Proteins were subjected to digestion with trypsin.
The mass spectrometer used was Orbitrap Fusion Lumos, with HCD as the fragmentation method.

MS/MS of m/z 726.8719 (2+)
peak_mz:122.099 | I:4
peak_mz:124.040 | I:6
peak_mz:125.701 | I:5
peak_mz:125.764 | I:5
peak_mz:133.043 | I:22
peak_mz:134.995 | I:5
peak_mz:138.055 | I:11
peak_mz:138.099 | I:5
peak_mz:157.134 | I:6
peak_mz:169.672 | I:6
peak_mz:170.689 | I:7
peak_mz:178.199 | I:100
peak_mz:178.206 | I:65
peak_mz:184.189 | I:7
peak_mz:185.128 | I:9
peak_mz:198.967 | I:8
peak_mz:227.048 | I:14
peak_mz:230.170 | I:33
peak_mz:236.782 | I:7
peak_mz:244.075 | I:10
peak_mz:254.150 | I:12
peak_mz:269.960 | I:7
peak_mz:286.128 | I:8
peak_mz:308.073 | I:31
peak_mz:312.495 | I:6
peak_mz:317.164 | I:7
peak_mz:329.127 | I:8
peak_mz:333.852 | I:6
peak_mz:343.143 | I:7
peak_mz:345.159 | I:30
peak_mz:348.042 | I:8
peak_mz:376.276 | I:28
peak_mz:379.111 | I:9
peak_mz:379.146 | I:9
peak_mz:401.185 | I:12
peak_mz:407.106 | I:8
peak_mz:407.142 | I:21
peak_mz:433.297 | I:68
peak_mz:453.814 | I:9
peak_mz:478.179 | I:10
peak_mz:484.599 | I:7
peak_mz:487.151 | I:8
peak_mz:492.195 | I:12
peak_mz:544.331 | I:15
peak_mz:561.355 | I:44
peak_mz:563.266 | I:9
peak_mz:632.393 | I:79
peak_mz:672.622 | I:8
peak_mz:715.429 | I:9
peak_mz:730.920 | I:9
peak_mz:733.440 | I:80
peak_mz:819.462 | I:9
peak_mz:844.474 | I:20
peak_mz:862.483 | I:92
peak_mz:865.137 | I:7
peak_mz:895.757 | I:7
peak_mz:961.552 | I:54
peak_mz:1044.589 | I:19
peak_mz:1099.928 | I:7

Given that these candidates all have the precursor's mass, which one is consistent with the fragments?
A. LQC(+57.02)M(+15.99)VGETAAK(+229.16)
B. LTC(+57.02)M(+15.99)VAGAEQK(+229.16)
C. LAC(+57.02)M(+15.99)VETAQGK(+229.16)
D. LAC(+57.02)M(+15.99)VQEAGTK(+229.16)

C
For the b and y ions, the match counts are 1 for A, 1 for B, 10 for C and 6 for D.

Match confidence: high
Assigned peaks: 862.483: y6 | 733.440: y5 | 632.393: y4 | 433.297: y2 | 961.552: y7 | 561.355: y3 | 230.170: cleaved tag | 308.073: internal C(+57.02)M(+15.99) | 345.159: b3 | 376.276: y1 | 133.043: imm(C(cam)) | 407.142: internal C(+57.02)M(+15.99)V | 844.474: y6-H2O | 1044.589: y8-CH4SO | 544.331: y3-NH3 | 492.195: b4 | 478.179: internal AC(+57.02)M(+15.99)V | 185.128: b2 | 379.111: internal AC(+57.02)M(+15.99) | 715.429: y5-H2O | 317.164: a3 | 157.134: a2